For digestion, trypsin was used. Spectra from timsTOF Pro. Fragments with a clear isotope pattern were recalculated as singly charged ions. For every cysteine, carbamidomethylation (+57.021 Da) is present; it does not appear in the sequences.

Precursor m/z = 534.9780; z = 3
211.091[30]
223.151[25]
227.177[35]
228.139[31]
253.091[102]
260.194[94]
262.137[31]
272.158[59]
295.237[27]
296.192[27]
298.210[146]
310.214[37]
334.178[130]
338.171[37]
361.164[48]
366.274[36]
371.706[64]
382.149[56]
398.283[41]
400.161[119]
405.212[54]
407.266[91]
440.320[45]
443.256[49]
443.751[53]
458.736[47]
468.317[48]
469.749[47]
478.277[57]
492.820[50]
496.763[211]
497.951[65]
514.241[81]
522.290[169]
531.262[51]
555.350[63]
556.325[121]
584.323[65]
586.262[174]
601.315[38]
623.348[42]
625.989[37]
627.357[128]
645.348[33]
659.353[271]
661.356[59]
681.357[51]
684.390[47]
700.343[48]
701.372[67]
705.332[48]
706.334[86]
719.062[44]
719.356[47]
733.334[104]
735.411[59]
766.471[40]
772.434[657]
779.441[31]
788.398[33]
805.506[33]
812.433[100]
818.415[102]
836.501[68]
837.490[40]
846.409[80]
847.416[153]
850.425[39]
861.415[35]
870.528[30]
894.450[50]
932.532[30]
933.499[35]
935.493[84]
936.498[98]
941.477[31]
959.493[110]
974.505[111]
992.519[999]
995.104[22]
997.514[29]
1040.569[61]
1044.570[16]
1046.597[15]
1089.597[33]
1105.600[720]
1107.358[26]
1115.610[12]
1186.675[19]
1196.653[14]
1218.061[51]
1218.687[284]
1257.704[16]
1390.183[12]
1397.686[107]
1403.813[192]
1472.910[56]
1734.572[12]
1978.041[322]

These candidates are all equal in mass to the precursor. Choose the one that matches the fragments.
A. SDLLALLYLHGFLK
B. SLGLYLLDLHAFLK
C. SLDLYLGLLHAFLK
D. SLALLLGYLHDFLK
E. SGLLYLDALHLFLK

It's D: SLALLLGYLHDFLK. Matched b and y ion counts: 3 for A, 3 for B, 3 for C, 12 for D and 3 for E.

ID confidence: 99%
Marked peaks:
m/z 260.194: y2
m/z 407.266: y3
m/z 522.290: y4
m/z 659.353: y5
m/z 772.434: y6
m/z 935.493: y7
m/z 992.519: y8
m/z 496.763: y8++
m/z 1105.600: y9
m/z 1218.687: y10
m/z 272.158: b3
m/z 1196.653: b11
m/z 974.505: y8-H2O
m/z 227.177: internal LL
m/z 253.091: internal HD
m/z 298.210: internal LAL
m/z 400.161: internal HDF
m/z 936.498: y7 iso1